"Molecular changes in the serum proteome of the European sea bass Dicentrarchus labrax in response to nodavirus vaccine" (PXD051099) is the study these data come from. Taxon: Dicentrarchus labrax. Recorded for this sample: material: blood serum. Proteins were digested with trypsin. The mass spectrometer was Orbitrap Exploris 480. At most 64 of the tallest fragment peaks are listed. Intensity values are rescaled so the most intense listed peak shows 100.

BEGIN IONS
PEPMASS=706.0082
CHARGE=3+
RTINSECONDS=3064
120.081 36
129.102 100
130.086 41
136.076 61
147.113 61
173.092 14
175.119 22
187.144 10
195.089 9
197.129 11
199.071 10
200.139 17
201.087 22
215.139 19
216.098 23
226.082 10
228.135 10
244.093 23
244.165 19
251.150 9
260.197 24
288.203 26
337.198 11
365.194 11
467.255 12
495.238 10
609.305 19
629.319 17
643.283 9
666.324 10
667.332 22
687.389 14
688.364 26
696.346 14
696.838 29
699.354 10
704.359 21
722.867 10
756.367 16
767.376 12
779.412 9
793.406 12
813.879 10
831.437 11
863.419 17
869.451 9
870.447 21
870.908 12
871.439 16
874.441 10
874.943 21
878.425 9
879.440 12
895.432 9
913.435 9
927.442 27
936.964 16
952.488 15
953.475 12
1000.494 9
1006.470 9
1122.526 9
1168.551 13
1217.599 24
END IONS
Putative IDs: {"NEDAEILNPEKTTEEDLR": "secure"}
Mass error: +2.8 ppm
Intensity explained: 20%
Bond coverage: 8 of 17
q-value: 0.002
From protein: C1q domain-containing protein (LOC127368400, A0A8P4KRU9)
Residues: 24-41
Measured neutral mass: 2115.003 Da
Cleavage: one end was not made by the enzyme
Labelled peaks:
175.119,y1
216.098,a2
226.082,b2-H2O
244.093,b2
288.203,y2
609.305,y10++
666.324,y11++
722.867,y12++
779.412,y13++
863.419,y7
870.447,y15-H2O++
936.964,y16++
1217.599,y10